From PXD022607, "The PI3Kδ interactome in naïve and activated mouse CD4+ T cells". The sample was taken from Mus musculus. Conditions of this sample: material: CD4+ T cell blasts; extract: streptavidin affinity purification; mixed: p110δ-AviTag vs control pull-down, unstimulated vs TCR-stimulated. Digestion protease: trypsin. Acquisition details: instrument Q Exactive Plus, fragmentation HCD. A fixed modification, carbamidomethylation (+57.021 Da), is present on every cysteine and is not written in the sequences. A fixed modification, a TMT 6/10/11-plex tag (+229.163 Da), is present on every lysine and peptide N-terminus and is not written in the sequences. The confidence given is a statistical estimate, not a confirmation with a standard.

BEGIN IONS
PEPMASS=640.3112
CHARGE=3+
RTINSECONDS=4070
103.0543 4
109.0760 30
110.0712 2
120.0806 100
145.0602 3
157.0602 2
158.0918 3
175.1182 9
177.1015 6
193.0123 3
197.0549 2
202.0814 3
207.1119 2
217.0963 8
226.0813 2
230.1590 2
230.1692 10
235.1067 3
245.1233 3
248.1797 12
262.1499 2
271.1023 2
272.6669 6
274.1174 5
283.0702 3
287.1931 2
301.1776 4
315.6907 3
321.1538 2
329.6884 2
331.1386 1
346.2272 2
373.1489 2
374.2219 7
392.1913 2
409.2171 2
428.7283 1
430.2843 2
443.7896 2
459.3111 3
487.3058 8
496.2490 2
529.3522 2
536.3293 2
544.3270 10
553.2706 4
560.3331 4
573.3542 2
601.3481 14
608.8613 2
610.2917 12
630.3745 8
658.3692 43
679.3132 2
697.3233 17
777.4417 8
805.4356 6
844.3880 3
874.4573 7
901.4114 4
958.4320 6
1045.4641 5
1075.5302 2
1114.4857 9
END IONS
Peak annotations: y1 at 175.1182, y2 at 262.1499, y3 at 409.2171, y4 at 496.2490, y5 at 553.2706, y6 at 610.2917, y7 at 697.3233, y8 at 844.3880, y9 at 901.4114, y10 at 958.4320, y11 at 1045.4641, y12 at 1114.4857, b1 at 287.1931, b2 at 374.2219, b3 at 487.3058, b4 at 544.3270, b5 at 601.3481, b6 at 658.3692, b7 at 805.4356, b8 at 874.4573, b11 at 1075.5302, y1-NH3 at 158.0918, y2-NH3 at 245.1233, y3-NH3 at 392.1913, y7-H2O at 679.3132, a2 at 346.2272, a3 at 459.3111, a5 at 573.3542, a6 at 630.3745, a7 at 777.4417, SG internal at 145.0602, S(-18.01)S internal at 157.0602, SGG internal at 202.0814, FS-CO internal at 207.1119, FS(-18.01) internal at 217.0963, FS internal at 235.1067, S(-18.01)SGG internal at 271.1023, GFS(-18.01) internal at 274.1174, GGFS(-18.01) internal at 331.1386, F immonium at 120.0806, tag ion at 230.1692
Peptide matches:
1) GSLGGGFS(-18.01)SGGFSGGSFSR, highly likely
Modifications: dehydration on S8; Formula: C81[13C]4H124N23[15N]O27; Calculated mass: 1917.9172 Da; Matched intensity: 78%; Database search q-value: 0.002; Protein's organism: Homo sapiens; Order not shown by the fragments: none